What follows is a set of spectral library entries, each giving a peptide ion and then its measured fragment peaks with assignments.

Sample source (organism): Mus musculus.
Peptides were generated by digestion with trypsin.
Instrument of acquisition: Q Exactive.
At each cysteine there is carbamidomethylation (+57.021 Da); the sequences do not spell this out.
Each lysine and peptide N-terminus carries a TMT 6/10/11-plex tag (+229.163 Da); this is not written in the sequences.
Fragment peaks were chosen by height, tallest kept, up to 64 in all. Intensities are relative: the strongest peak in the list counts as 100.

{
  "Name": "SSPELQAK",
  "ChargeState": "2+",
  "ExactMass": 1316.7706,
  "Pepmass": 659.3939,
  "peaks": [[230.170,100,"cleaved tag"],[1160.654,58],[919.499,54],[301.208,38],[400.276,34],[1159.656,33],[416.236,31],[376.279,27,"y1"],[914.553,27,"y6"],[650.392,25,"precursor-18^2+"],[175.119,23],[404.235,22,"b2"],[630.333,20,"b4"],[605.365,20],[317.203,19,"b1"],[447.314,18,"y2"],[649.899,17],[372.281,17],[871.474,15,"b6"],[1088.612,15],[575.374,14,"y3"],[629.853,13],[688.458,13,"y4"],[568.364,12],[902.559,12],[1018.572,12],[751.413,11],[273.213,10],[700.345,10],[274.188,10],[1001.575,10],[743.413,10,"b5"],[942.513,10,"b7"],[831.512,9],[960.532,9],[1143.635,9],[487.273,8],[943.542,8],[173.150,8],[1158.629,7],[374.225,7],[188.160,7],[1145.638,7],[644.391,7],[1142.630,7],[175.157,6],[859.457,6],[631.347,6],[358.230,6],[1087.607,6],[734.389,6],[376.240,6,"a2"],[617.422,6],[386.224,6,"b2-18"],[531.374,5],[528.827,5],[433.299,5],[1044.546,5],[255.145,5],[158.093,5],[641.385,5],[602.333,4,"a4"],[615.375,3],[229.168,3]]
}
How sure: 0.99

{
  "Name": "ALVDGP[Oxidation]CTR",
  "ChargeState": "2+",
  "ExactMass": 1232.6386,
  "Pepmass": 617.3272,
  "peaks": [[628.386,100,"b4"],[588.256,88,"y5-18"],[608.322,78,"precursor-18^2+"],[230.170,63,"cleaved tag"],[606.266,62,"y5"],[175.119,35,"y1"],[301.208,35,"b1"],[414.292,31,"b2"],[685.409,28,"b5"],[1077.536,21],[1079.556,20],[513.361,19,"b3"],[1076.533,16],[273.211,14,"a1"],[1059.511,14],[1058.504,13],[842.470,13],[158.093,11,"y1-17"],[714.395,9],[563.824,8],[571.233,8],[386.298,7,"a2"],[112.087,7,"immonium R-17"],[329.238,7],[486.285,7],[393.238,7],[499.260,7],[1057.499,7],[376.275,6],[585.349,6],[276.166,6,"y2"],[428.306,6],[301.242,6],[1061.509,6],[259.139,6,"y2-17"],[188.159,6],[120.081,5],[358.227,5],[173.149,5],[986.467,5],[1005.497,5],[485.362,5,"a3"],[521.282,5],[115.086,4],[365.238,4],[1075.510,4],[155.081,4],[450.251,4],[175.155,4],[527.373,3],[186.153,3],[691.396,3],[933.447,3,"y8"],[688.409,2],[1004.482,2],[584.660,2],[802.339,2],[556.397,2],[958.479,2,"b7"],[915.426,2],[785.469,2],[888.514,2],[544.230,2],[514.208,2]]
}
How sure: 0.90